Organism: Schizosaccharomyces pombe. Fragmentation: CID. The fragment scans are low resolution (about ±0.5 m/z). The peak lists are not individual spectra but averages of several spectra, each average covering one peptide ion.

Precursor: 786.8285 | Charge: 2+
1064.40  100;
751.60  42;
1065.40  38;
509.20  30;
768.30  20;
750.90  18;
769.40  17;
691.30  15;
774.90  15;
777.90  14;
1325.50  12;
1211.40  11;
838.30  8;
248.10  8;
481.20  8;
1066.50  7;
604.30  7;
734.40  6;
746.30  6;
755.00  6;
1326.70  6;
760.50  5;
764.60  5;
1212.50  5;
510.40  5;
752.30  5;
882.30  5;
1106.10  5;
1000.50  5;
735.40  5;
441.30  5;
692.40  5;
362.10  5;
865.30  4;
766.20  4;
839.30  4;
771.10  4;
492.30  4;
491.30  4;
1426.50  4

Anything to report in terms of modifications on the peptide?
Yes, the peptide has carbamidomethylation on C2 and oxidation on M11.

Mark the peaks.
y(3) +FM[Oxidation]K at 441.30; y(4) +Y at 604.30; y(5) +S at 691.30; y(6) +F at 838.30; y(8) +PE at 1064.40; y(9) +F at 1211.40; y(10) +N at 1325.50; b(2) +SC[Carbamidomethyl] at 248.10; b(3) +N at 362.10; b(4) +F at 509.20; b(7) +PEF at 882.30; b(11) at 1426.50; y(11)-H2O^2 at 734.40; b(4)-H2O at 491.30; b(4)-NH3 at 492.30; b(7)-NH3 at 865.30; a(4) at 481.20; precursor-H2O^2 at 777.90; b(4) 13C at 510.40; y(5) 13C at 692.40; y(6) 13C at 839.30; y(8) 13C at 1065.40; y(9) 13C at 1212.50; y(10) 13C at 1326.70

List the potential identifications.
SC[Carbamidomethyl]NFPEFSYFM[Oxidation]K (firm, 99%)